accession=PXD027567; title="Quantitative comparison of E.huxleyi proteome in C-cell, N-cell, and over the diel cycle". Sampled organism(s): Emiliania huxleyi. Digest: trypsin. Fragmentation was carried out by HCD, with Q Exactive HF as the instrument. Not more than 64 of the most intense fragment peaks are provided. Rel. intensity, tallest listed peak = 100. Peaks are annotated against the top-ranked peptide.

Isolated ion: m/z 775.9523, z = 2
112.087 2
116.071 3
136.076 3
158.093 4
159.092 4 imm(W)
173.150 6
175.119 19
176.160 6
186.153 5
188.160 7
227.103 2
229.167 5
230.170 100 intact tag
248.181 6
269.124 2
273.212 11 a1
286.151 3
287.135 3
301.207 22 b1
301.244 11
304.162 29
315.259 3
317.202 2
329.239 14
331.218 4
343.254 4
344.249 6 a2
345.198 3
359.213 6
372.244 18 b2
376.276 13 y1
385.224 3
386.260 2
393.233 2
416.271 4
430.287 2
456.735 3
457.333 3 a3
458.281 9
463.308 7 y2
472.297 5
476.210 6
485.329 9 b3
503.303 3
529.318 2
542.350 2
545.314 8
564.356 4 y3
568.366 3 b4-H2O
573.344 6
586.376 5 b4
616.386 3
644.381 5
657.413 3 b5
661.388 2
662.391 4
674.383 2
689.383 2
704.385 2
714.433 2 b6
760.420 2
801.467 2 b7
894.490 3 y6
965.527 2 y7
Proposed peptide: (+229.16)-AALTAGSWTSK(+229.16)
Conf.: almost certain, 99%
Backbone bonds with an ion: 10 of 10
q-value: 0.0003
Protein match: CSN8/PSMD8/EIF3K domain-containing protein (EHUX00137_LOCUS20526, A0A6V2RTM0)
Location: 108-118
Species: Emiliania huxleyi
Measured neutral mass: 1549.890 Da
Order taken from the database: none